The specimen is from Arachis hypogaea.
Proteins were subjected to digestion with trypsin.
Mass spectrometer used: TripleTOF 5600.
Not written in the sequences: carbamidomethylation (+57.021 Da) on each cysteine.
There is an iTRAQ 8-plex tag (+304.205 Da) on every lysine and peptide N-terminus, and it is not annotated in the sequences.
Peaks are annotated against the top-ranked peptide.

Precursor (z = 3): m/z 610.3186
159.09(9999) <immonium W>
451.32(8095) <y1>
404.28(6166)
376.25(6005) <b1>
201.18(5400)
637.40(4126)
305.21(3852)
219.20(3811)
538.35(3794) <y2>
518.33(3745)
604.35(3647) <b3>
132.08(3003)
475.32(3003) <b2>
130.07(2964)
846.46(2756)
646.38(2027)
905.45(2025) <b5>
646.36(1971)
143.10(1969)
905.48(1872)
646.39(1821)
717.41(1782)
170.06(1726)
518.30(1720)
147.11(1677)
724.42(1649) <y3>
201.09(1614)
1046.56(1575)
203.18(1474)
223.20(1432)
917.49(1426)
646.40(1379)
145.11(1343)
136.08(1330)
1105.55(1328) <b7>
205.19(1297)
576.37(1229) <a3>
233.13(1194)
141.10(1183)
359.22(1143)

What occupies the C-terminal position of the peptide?
Residue: lysine (K).

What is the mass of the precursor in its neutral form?
The expression (m/z − 1.00728) × 3 evaluates to 1827.934 Da.

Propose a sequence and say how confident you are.
1) AVEWDAEWSK: high

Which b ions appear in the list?
b1, b2, b3, b5 and b7.

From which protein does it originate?
Asparagine synthetase [glutamine-hydrolyzing] (Ahy_B09g098235, A0A444XRE2), residues 536 to 545 (not unique: other genes encoding it, 3).

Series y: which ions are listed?
y1, y2 and y3.

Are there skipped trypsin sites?
None were missed.